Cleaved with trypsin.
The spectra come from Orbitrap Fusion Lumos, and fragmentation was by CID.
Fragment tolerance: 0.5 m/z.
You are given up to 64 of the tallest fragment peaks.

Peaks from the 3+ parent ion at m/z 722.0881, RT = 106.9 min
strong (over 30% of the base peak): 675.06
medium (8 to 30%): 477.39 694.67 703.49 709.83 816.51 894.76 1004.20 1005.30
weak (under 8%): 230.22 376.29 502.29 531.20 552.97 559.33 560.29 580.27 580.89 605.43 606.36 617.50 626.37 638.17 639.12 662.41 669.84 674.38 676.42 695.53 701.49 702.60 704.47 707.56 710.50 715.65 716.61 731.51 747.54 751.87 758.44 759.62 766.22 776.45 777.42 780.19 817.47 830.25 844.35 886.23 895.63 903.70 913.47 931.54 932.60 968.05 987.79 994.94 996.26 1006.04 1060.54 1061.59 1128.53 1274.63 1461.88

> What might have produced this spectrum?
(+229.16)-EFQIK(+229.16)EDIPETK(+229.16) (99%)

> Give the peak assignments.
376.29 = y1; 477.39 = y2; 703.49 = y4; 816.51 = y5; 931.54 = y6; 1060.54 = y7; 709.83 = y8^2+; 766.22 = y9^2+; 903.70 = y11^2+; 552.97 = b5^2+; 675.06 = b7^2+; 1461.88 = b8; 731.51 = b8^2+; 780.19 = b9^2+; 894.76 = y11-18^2+ or b11^2+; 704.47 = y4 isotope; 817.47 = y5 isotope; 1061.59 = y7 isotope

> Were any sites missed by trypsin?
1, namely after K5.

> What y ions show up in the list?
y1, y2, y4, y5, y6, y7, y8, y9 and y11.